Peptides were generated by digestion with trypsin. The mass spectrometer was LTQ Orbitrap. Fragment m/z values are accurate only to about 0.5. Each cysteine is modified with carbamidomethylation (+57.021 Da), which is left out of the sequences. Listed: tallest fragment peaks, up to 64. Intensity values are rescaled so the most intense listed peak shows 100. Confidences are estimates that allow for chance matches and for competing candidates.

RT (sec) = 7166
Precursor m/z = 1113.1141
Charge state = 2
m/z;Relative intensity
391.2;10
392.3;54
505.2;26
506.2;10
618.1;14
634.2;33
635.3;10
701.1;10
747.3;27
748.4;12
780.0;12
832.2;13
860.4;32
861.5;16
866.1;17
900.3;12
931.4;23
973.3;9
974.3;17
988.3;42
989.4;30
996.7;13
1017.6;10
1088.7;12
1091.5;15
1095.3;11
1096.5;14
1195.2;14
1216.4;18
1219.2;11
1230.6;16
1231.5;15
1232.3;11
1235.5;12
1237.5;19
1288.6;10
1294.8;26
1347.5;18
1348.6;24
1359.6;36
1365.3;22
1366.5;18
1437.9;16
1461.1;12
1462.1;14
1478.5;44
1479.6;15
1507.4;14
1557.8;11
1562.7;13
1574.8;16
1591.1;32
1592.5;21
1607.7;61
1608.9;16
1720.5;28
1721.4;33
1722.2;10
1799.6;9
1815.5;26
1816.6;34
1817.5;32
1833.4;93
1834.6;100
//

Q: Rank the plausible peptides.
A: LYNNITFEELGALLEIPAAK[+6.0201]
Confidence in the match: 99%

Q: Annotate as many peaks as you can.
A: 392.3 = y4, 634.2 = y6, 747.3 = y7, 860.4 = y8, 931.4 = y9, 988.3 = y10, 1230.6 = y12, 1359.6 = y13, 1607.7 = y15, 391.2 = b3, 618.1 = b5, 866.1 = b7, 1237.5 = b10, 1365.3 = b12, 1478.5 = b13, 701.1 = b6-H2O, 1347.5 = b12-H2O, 1348.6 = b12-NH3, 505.2 = y5 or b4, 635.3 = y6 iso1, 748.4 = y7 iso1, 861.5 = y8 iso1, 989.4 = y10 iso1, 1231.5 = y12 iso1, 1366.5 = b12 iso1, 1479.6 = b13 iso1, 1608.9 = y15 iso1

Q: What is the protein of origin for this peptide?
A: COP9 signalosome complex subunit 4 (Cops4, O88544), residues 315 to 334.